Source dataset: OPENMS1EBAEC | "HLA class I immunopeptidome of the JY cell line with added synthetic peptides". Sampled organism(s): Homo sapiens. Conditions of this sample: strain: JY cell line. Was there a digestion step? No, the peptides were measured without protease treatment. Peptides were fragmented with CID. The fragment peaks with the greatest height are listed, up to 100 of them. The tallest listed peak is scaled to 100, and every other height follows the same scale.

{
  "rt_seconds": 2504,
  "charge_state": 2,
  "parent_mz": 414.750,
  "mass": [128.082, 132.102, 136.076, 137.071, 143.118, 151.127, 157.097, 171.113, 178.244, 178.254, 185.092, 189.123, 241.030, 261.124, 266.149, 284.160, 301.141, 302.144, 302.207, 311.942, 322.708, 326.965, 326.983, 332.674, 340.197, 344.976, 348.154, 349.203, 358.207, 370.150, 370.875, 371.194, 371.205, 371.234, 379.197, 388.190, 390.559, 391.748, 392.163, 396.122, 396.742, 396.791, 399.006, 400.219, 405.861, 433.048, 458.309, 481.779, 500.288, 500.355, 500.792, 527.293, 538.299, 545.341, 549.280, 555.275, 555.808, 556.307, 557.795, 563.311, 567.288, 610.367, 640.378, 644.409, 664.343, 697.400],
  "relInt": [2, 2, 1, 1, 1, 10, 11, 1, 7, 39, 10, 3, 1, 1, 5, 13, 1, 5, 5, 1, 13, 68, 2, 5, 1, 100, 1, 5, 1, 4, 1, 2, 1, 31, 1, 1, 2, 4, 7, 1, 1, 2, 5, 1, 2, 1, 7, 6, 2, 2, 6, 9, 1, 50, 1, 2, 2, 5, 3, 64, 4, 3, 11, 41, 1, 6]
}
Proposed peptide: SPVSRIGL [confident, 99%]
PTMs: none
Formula: C36H65N11O11
Monoisotopic mass: 827.4865 Da
Protein: Cytochrome b-c1 complex subunit 2, mitochondrial (UQCRC2, P22695)
Location: 56-63
Observed mass: 827.485 Da
Residues the ladder does not order: none
Assigned peaks:
132.10 → y(1)
189.12 → y(2)
302.21 → y(3)
458.31 → y(4)
545.34 → y(5)
644.41 → y(6)
322.71 → y(6)++
371.23 → y(7)++
185.09 → b(2)
284.16 → b(3)
371.19 → b(4)
527.29 → b(5)
640.38 → b(6)
697.40 → b(7)
349.20 → b(7)++
171.11 → y(2)-H2O
266.15 → b(3)-H2O
340.20 → b(7)-H2O++
157.10 → a(2)
610.37 → PVSRIG internal